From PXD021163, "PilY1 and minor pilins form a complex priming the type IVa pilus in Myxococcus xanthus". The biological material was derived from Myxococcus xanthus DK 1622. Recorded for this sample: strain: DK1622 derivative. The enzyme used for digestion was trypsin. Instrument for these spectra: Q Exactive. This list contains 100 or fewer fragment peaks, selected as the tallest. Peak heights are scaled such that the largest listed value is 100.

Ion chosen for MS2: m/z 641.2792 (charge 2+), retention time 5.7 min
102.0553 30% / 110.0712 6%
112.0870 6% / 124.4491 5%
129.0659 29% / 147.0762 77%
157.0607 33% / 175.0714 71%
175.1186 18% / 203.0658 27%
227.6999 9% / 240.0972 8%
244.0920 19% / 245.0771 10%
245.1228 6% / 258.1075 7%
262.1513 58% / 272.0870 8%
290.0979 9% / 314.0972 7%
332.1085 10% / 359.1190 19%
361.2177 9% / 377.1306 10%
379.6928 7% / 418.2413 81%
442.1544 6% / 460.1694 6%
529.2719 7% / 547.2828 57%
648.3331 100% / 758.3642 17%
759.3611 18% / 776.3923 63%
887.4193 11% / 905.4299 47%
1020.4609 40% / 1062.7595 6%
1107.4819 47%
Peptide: SSSDEQTEGVSR
Probability correct: 99%
Alternative assignments: n/a
Modifications: none | Elemental formula: C48H80N16O25 | Intensity explained: 92% | Protein: Methyl-accepting chemotaxis protein (MCP) signaling domain (MXAN_3453, Q1D6S3) | Protein positions: 464-475 | Organism: Myxococcus xanthus | Observed mass: 1280.544 Da | Order not fixed by the main ion series: none
Peak annotations:
E immonium	102.06
R-NH3 immonium	112.09
a2	147.08
b2-H2O	157.06
b2	175.07
y1	175.12
int(SD)	203.07
int(EQ-H2O)	240.10
b3-H2O	244.09
int(DE)	245.08
y2-NH3	245.12
int(EQ)	258.11
y2	262.15
int(SSD-H2O)	272.09
int(SSD)	290.10
int(SDE-H2O)	314.10
int(SDE)	332.11
b4-H2O	359.12
y3	361.22
b4	377.13
y7-H2O²⁺	379.69
y4	418.24
int(SDEQ)	460.17
y5-H2O	529.27
y5	547.28
y6	648.33
y7-NH3	759.36
y7	776.39
y8-H2O	887.42
y8	905.43
y9	1020.46
y10	1107.48